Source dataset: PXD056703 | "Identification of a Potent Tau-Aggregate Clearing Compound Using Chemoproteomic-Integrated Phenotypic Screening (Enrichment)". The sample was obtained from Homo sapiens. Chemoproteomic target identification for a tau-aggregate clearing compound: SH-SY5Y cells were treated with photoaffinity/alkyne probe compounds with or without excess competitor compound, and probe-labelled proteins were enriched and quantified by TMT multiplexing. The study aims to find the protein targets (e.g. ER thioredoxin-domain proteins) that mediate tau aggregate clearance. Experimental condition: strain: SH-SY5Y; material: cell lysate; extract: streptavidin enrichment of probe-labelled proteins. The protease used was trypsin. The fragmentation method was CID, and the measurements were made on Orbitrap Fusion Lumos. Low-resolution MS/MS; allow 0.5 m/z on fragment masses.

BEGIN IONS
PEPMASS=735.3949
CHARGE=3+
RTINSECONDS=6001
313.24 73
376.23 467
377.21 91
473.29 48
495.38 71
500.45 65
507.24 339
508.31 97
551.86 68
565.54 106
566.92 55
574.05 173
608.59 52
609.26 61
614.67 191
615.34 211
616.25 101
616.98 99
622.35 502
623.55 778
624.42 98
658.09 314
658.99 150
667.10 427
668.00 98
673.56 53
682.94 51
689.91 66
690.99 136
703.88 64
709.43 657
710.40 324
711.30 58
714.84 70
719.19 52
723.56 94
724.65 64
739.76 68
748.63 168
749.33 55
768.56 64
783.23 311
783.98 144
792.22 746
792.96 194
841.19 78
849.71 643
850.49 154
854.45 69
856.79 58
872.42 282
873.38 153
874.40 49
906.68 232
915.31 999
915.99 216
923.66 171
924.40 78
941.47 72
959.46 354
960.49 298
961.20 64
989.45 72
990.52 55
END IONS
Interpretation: K[TMT6plex]NEGVIEFVSYSDMK[TMT6plex], 0.95
Formula: C93[13C]8H160N20[15N]2O30S
Theoretical neutral mass: 2203.1601 Da
Mass error: +1.3 ppm
Share of listed intensity explained: 63%
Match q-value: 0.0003
Stretches of unproven order: K1-E7
Labelled peaks: y1 = 376.23; y1 13C = 377.21; b7^2 = 500.45; y2 = 507.24; y2 13C = 508.31; b8^2 = 574.05; y3 = 622.35; b9^2 = 623.55; b10-H2O^2 = 658.09; b10^2 = 667.10; y4 = 709.43; y4 13C = 710.40; b11^2 = 748.63; b12^2 = 792.22; b13^2 = 849.71; y5-H2O = 854.45; y5 = 872.42; y5 13C = 873.38; b14^2 = 915.31; y6-H2O = 941.47; y6 = 959.46